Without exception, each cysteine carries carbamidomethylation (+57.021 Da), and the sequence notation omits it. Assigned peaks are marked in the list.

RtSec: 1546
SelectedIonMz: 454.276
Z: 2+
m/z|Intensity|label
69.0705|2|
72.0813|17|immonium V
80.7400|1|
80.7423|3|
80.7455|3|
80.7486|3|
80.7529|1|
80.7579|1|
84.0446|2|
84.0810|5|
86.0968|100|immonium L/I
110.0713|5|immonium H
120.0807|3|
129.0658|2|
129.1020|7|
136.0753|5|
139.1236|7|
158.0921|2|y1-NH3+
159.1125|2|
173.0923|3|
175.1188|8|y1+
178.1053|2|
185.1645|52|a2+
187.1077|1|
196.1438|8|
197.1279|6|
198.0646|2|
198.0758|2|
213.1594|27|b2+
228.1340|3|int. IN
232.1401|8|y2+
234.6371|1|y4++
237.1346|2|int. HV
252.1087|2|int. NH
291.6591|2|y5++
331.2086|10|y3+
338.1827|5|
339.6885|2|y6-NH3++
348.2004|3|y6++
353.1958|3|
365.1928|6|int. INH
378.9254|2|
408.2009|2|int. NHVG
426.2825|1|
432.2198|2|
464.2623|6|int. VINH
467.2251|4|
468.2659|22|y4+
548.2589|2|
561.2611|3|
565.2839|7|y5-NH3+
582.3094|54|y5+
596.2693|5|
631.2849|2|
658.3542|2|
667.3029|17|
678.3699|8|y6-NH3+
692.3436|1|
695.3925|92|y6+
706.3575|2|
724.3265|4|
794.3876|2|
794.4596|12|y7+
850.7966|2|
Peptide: IVINHVGR (confidence 99%)
Modifications: none
Chemical formula: C40H70N14O10
Monoisotopic mass: 906.5399 Da
Backbone bonds with an ion: 7 of 7
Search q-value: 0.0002
Source protein: T-complex protein 1 subunit theta (G4VPS5)
Residues: 55-62
Species: Schistosoma mansoni
Measured neutral mass: 906.537 Da

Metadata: Organism of origin: Schistosoma mansoni. Recorded for this sample: material: esophageal fragment of adult worm; time: adult, 45 days after mouse infection. Protein digestion was performed with trypsin. The mass spectrometer used for acquisition was Q Exactive HF.